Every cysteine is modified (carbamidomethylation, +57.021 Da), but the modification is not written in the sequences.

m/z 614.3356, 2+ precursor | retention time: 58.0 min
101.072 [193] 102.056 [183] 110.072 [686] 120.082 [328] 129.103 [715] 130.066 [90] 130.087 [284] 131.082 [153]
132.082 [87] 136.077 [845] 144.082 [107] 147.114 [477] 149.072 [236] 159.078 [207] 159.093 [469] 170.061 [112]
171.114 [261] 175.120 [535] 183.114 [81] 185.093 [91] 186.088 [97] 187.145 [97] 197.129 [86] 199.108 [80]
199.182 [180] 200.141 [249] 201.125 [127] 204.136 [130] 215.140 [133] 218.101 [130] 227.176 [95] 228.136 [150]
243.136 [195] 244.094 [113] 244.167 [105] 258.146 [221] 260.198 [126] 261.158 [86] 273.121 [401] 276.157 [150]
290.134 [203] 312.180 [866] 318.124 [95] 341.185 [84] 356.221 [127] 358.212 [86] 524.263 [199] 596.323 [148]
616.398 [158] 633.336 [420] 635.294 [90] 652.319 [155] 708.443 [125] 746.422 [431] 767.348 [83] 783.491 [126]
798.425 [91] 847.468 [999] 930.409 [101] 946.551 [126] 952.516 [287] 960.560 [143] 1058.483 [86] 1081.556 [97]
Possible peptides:
1. RIPLIDEDEK (prob. 0.90)
Error: +4.9 ppm
Backbone bonds with an ion: 3 of 9
Protein match: 5'-AMP-activated protein kinase subunit gamma (SNF4, A0A1D8PQA6)
Protein positions: 159-168
Neutral mass: 1226.657 Da
Order not fixed by the main ion series: R1-D6, E7-D8
Peak labels: y1 at 147.114; y2 at 276.157; b6 at 708.443; b8 at 952.516; b9 at 1081.556; y1-H2O at 129.103; y1-NH3 at 130.087; y2-H2O at 258.146; imm E at 102.056

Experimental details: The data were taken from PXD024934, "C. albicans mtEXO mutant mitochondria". The analysed material came from Candida albicans. Sample details: material: isolated mitochondria; extract: FASP trypsin digest. Proteolysis was carried out with trypsin. Acquisition: HCD on LTQ Orbitrap Elite.